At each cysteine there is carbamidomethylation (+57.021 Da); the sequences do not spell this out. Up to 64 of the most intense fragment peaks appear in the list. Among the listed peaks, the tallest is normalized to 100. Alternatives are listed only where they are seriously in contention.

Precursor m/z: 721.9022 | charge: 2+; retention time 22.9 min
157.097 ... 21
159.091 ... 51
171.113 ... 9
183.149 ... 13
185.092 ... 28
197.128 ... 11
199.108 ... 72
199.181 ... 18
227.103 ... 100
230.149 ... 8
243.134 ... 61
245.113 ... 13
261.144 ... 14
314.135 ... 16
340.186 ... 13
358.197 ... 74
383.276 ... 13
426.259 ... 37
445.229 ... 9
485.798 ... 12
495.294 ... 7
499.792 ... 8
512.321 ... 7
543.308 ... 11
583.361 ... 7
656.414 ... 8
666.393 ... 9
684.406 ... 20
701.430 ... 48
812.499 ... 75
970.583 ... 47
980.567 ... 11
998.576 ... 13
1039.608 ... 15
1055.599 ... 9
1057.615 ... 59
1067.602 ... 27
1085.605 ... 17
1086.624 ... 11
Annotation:
SP-CO internal: 157.097
W immonium: 159.091
SP internal: 185.092
PE-CO internal: 199.108
a2: 199.181
PE internal: 227.103
TK internal: 230.149
y2-H2O: 243.134
y2: 261.144
SPE internal: 314.135
y3-H2O: 340.186
y3: 358.197
b3: 383.276
y4: 445.229
b4-NH3: 495.294
b8^2: 499.792
b4: 512.321
b9^2: 543.308
b5: 583.361
b6-H2O: 666.393
b6: 684.406
b7: 812.499
a8: 970.583
b8-H2O: 980.567
b8: 998.576
a9: 1057.615
b9-H2O: 1067.602
b9: 1085.605
Possible identities:
#1 IIREATKWSPEL - 99%
Modifications: none; Mass error: -2.1 ppm; Matched intensity: 82%; Bond coverage: 8 of 11; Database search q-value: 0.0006

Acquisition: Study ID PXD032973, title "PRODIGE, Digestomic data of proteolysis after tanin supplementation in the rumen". Material from Medicago x varia was analysed. A protease was not used on the sample before the peptides were measured.